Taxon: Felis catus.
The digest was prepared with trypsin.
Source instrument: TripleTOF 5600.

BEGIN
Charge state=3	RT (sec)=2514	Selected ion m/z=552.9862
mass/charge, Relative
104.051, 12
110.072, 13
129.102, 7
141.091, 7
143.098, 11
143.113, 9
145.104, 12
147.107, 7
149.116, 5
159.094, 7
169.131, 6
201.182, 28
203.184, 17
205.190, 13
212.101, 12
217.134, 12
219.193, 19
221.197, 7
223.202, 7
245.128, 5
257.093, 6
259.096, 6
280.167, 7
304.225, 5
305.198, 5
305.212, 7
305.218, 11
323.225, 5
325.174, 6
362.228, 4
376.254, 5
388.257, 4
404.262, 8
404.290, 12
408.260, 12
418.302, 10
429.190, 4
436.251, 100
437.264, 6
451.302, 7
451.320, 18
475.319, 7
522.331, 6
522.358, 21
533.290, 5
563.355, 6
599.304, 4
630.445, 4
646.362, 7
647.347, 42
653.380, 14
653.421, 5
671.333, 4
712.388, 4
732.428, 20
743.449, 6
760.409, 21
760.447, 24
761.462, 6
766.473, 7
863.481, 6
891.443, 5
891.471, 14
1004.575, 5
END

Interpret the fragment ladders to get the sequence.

The precursor appears at m/z 552.9862 with charge 3+; its neutral mass is 1655.937 Da.

The y ladder begins at 19.018 (water plus a proton) and is read from the C-terminus:
y1 451.320: +432.302 = K(+304.21)
y2 522.358: +71.038 = A
y4 766.473: +244.115 = a mass that would fit F + P, or L/I + M
Remaining mass between the last y ion and MH+: 890.47 = a gap of unknown composition

We read the b series from the N-terminus, starting from a proton (1.007):
b1 436.251: +435.244 = M with the terminal +304.21
b3 647.347: +211.096 = a mass that would fit N + P
b4 760.447: +113.100 = L/I
b5 891.471: +131.024 = M
b6 1004.575: +113.104 = L/I
Last b ion to whole peptide (MH+, less water): 634.36 = a gap of unknown composition

From b 1004.575, y 522.358 and the neutral mass: 131.02 = M

What the steps support is (itraq8)-M[gap 211.096]LMLMAK(itraq8); they leave the rest open. Any L could be I.

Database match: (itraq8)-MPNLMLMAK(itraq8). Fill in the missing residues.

- PN: calculated 211.096, observed 211.096
The peptide's calculated mass is 1655.939 Da.

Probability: 99%
Fragment ions: 436.251 = b1; 647.347 = b3; 760.447 = b4; 522.358 = y2; 451.320 = y1; 891.471 = b5; 104.051 = imm(M); 408.260 = a1; 305.212 = tag ion; 766.473 = y4; 863.481 = a5; 1004.575 = b6